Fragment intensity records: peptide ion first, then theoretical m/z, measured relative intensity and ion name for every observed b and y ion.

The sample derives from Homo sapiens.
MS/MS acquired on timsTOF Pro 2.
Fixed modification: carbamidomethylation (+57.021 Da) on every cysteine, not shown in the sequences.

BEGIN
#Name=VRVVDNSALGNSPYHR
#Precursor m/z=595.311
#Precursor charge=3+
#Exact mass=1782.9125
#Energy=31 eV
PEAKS
830.390 (I=100) y7 | 841.453 (I=49) b8 | 665.810 (I=46) y12²⁺ | 572.294 (I=36) y4 | 385.711 (I=32) b7²⁺ |
659.326 (I=27) y5 | 454.314 (I=25) b4 | 477.772 (I=24) b9²⁺ | 943.474 (I=22) y8 | 683.383 (I=19) b6 |
415.699 (I=19) y7²⁺ | 342.195 (I=18) b6²⁺ | 1212.633 (I=17) b12 | 770.416 (I=16) b7 | 1125.601 (I=14) b11 |
475.241 (I=13) y3 | 1014.512 (I=13) y9 | 569.341 (I=12) b5 | 312.178 (I=12) y2 | 773.369 (I=12) y6 |
1011.558 (I=8) b10 | 472.241 (I=5) y8²⁺ | 954.537 (I=5) b9
END

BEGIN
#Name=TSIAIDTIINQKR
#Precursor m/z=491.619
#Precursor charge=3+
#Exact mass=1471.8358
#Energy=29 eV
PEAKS
658.399 (I=100) y5 | 494.283 (I=39) y8²⁺ | 586.343 (I=33) y10²⁺ | 386.245 (I=30) y6²⁺ | 373.208 (I=29) b4 |
436.769 (I=29) y7²⁺ | 642.885 (I=29) y11²⁺ | 987.558 (I=27) y8 | 872.531 (I=26) y7 | 1171.679 (I=24) y10 |
303.214 (I=21) y2 | 550.825 (I=20) y9²⁺ | 486.292 (I=18) b5 | 545.315 (I=18) y4 | 771.484 (I=15) y6 |
601.319 (I=14) b6 | 686.401 (I=14) y12²⁺ | 329.703 (I=14) y5²⁺ | 1100.642 (I=10) y9
END

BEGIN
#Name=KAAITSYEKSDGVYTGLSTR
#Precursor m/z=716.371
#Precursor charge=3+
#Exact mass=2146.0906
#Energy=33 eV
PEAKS
797.415 (I=100) y7 | 496.774 (I=86) b9²⁺ | 626.314 (I=81) b12²⁺ | 706.854 (I=80) y13²⁺ | 634.352 (I=69) y6 |
597.804 (I=66) b11²⁺ | 882.426 (I=64) y16²⁺ | 864.446 (I=63) b8 | 642.333 (I=53) y12²⁺ | 974.487 (I=50) y18²⁺ |
399.211 (I=46) y7²⁺ | 1155.564 (I=44) y11 | 533.304 (I=44) y5 | 675.849 (I=44) b13²⁺ | 938.968 (I=37) y17²⁺ |
476.283 (I=36) y4 | 485.308 (I=34) b5 | 936.473 (I=32) b18²⁺ | 572.340 (I=32) b6 | 540.290 (I=31) b10²⁺ |
831.902 (I=31) y15²⁺ | 953.505 (I=30) y9 | 1068.532 (I=29) y10 | 757.380 (I=29) b14²⁺ | 896.484 (I=27) y8 |
1010.005 (I=27) y19²⁺ | 788.386 (I=25) y14²⁺ | 363.199 (I=25) y3 | 384.261 (I=15) b4 | 735.404 (I=14) b7 |
1079.573 (I=14) b10 | 1283.659 (I=12) y12 | 992.541 (I=11) b9 | 1412.702 (I=7) y13
END

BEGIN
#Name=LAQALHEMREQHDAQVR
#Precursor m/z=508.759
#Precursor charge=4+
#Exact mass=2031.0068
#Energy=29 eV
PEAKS
473.283 (I=100) y4 | 768.360 (I=93) y12²⁺ | 634.367 (I=91) b6 | 363.188 (I=71) y6²⁺ | 824.902 (I=69) y13²⁺ |
699.831 (I=64) y11²⁺ | 313.187 (I=58) b3 | 635.309 (I=46) y10²⁺ | 274.187 (I=44) y2 | 588.310 (I=39) y5 |
860.421 (I=33) y14²⁺ | 982.470 (I=28) y8 | 725.369 (I=7) y6 | 853.427 (I=7) y7
END

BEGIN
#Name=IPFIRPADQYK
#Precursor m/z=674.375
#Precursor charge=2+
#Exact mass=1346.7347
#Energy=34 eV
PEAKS
1038.573 (I=100) b9 | 1234.658 (I=92) y10 | 438.235 (I=85) y3 | 310.176 (I=82) y2 | 1201.636 (I=74) b10 |
990.537 (I=68) y8 | 627.398 (I=57) b5 | 1137.605 (I=53) y9 | 877.453 (I=31) y7 | 910.515 (I=31) b8 |
721.352 (I=28) y6
END

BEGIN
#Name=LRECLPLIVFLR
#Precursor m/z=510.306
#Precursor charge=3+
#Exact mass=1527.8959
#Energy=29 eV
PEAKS
559.266 (I=100) b4 | 672.350 (I=96) b5 | 399.235 (I=88) b3 | 534.340 (I=88) y4 | 857.561 (I=86) y7 |
435.271 (I=65) y3 | 647.424 (I=51) y5 | 760.508 (I=22) y6 | 882.487 (I=21) b7
END